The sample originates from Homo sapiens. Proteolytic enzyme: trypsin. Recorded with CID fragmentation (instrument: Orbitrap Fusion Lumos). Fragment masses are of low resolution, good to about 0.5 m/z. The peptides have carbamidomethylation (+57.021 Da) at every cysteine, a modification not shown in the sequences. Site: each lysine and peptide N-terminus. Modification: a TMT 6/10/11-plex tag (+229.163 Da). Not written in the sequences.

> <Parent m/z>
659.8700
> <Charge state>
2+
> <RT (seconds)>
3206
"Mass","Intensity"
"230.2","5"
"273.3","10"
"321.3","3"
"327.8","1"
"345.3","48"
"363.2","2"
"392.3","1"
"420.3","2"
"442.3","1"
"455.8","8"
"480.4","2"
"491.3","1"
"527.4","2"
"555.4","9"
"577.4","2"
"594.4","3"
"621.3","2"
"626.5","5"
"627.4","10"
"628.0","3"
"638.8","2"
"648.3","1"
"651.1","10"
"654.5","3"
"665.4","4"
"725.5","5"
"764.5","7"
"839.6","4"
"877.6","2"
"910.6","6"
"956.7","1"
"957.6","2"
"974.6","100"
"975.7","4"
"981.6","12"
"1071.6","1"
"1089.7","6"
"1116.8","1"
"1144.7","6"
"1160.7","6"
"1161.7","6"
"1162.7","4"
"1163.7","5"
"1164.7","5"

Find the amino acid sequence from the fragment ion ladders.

With a charge of 2+, the precursor at m/z 659.8700 amounts to 1317.725 Da as a neutral molecule.

y ions read from the C-terminal end; the starting point is water plus a proton (19.018):
y? 480.4: +461.4 = a gap (residues unknown)
y? 594.4: +114.0 = N
y? 665.4: +71.0 = A
y? 764.5: +99.1 = V
y? 877.6: +113.1 = L/I
y? 974.6: +97.0 = P
Last y ion to whole peptide (MH+): 344.1 = D with the terminal +229.16

For the b series, read from the N-terminus and start from a proton (1.007):
b1 345.3: +344.3 = D with the terminal +229.16
b2 442.3: +97.0 = P
b3 555.4: +113.1 = L/I
b4 654.5: +99.1 = V
b5 725.5: +71.0 = A
b6 839.6: +114.1 = N
b7 910.6: +71.0 = A
b8 981.6: +71.0 = A
b9 1144.7: +163.1 = Y
From the final b ion to the whole peptide (MH+ minus water): 156.0 = R

So the match is DPIVANAAYR, and its mass works out to 1317.724 Da. The masses do not tell L from I, so that choice is not read from the ladders.

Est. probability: 99%
Labelled peaks: {"y(4)": 480.4, "y(5)": 594.4, "y(6)": 665.4, "y(7)": 764.5, "y(8)": 877.6, "y(9)": 974.6, "b(1)": 345.3, "b(2)": 442.3, "b(3)": 555.4, "b(4)": 654.5, "b(5)": 725.5, "b(6)": 839.6, "b(7)": 910.6, "b(8)": 981.6, "b(9)": 1144.7, "y(2)-NH3": 321.3, "a(3)": 527.4, "a(4)": 626.5, "parent-H2O^2": 651.1, "y(9) iso1": 975.7}